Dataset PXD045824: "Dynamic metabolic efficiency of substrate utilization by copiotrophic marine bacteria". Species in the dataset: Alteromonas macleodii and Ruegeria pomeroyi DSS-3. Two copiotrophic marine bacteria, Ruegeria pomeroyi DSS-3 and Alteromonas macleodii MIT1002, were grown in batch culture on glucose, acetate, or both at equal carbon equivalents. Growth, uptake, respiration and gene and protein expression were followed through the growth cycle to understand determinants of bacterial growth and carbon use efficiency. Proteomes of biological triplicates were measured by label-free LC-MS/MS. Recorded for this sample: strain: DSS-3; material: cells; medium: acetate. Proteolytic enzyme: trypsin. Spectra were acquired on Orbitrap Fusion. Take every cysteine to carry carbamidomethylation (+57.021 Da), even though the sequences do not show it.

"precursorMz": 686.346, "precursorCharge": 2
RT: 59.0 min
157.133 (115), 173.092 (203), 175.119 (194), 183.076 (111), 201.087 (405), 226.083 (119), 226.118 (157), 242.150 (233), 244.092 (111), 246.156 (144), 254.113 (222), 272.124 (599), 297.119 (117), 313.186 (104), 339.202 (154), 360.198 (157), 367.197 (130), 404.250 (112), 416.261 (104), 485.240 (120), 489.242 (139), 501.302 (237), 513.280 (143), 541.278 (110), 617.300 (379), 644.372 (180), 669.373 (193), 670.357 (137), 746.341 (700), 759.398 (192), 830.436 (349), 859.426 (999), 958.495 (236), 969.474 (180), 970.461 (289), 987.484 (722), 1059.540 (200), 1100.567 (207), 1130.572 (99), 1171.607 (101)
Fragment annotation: 175.119 (y1 +R), 246.156 (y2 +A), 360.198 (y3 +N), 489.242 (y4 +E), 617.300 (y5 +Q), 746.341 (y6 +E), 859.426 (y7 +L), 987.484 (y8 +Q), 1100.567 (y9 +L), 1171.607 (y10 +A), 201.087 (b2 +EA), 272.124 (b3 +A), 969.474 (y8-H2O), 970.461 (y8-NH3), 485.240 (y8-H2O 2+), 183.076 (b2-H2O), 254.113 (b3-H2O), 367.197 (b4-H2O), 173.092 (a2), 242.150 (internal LQ), 313.186 (internal ALQ)
Best match: EAALQLEQENAR
Chance of being right: 99%
Mods: none; Matched intensity: 67%; Bond coverage: 10 of 11; Protein's organism: Ruegeria pomeroyi; Order not shown by the fragments: E1-A2
Probable second peptide in the scan: ENATQADVEAVAR/2 at m/z 687.34, with 244.092 (b2), 416.261 (y4), 644.372 (y6), 759.398 (y7), 830.436 (y8), 958.495 (y9), 1059.540 (y10), 1130.572 (y11)